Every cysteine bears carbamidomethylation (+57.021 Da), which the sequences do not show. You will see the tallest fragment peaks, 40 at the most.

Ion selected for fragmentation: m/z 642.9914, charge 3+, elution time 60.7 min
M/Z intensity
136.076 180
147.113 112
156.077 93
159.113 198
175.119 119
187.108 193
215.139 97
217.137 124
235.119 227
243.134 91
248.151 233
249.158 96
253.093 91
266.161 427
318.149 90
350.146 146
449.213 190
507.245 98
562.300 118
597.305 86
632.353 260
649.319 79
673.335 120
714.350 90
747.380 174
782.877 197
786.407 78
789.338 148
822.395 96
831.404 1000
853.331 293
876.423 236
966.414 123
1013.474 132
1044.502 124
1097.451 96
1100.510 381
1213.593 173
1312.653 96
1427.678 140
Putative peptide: HKPHDVISHEDGTLWR, probability 99%
Mods: none
Chemical formula: C85H127N27O25
Share of listed intensity explained: 68%
Source protein: Nucleoporin NUP188 (NUP188, Q5SRE5)
Species: Homo sapiens
Explained peaks:
  175.119 y1
  215.139 TL internal
  235.119 PH internal
  248.151 b2-H2O
  253.093 HD internal
  266.161 b2
  350.146 PHD internal
  449.213 PHDV internal
  507.245 y8^2
  562.300 PHDVI internal
  597.305 y15^3
  632.353 y5
  714.350 y12^2
  747.380 y6
  782.877 y13^2
  822.395 y14-H2O^2
  831.404 y14^2
  876.423 y7
  1013.474 y8
  1100.510 y9
  1213.593 y10
  1312.653 y11
  1427.678 y12

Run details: This one is from Homo sapiens. Sample conditions: material: peripheral blood mononuclear cell nuclear extract; treatment: none (nuclear proteome); extract: nuclear extract, FASP digest; method: label-free, SAX fractionation; fraction: SAX pH 8. Proteins were cut into peptides with trypsin. Fragmentation type: HCD.